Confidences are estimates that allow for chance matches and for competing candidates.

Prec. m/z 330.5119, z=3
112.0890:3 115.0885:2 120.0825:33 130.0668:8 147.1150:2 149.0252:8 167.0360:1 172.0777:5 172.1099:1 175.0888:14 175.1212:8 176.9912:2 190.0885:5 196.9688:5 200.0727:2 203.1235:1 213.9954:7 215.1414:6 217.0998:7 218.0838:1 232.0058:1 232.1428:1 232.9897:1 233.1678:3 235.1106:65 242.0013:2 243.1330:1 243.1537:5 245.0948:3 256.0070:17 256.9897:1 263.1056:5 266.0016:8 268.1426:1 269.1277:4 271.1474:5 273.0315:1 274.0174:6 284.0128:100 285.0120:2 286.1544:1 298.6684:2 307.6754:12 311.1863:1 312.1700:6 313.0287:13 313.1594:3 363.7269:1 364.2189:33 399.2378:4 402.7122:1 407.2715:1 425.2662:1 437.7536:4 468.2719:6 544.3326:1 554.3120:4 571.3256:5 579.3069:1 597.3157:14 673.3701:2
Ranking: {"DFLQ(+0.98)RPGR": "almost certain"}
Mods: deamidation on Q4
Calculated mass: 988.5090 Da
Precursor mass error: +4.9 ppm
Explained intensity: 43%
Neutral mass: 988.514 Da
Ion assignments: 235.1106 a2, 120.0825 imm F, 364.2189 y6(2+), 597.3157 y5-NH3, 307.6754 y5(2+), 175.1212 y1, 312.1700 y3-NH3, 468.2719 y4-NH3, 243.1537 y4(2+), 263.1056 b2, 399.2378 int LQ(+0.98)R, 437.7536 y7(2+), 112.0890 imm R-NH3, 245.0948 b2-H2O, 286.1544 int Q(+0.98)R, 232.1428 y2, 311.1863 y3-H2O

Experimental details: Sample origin: Homo sapiens. Cleavage enzyme: trypsin. These are HCD spectra.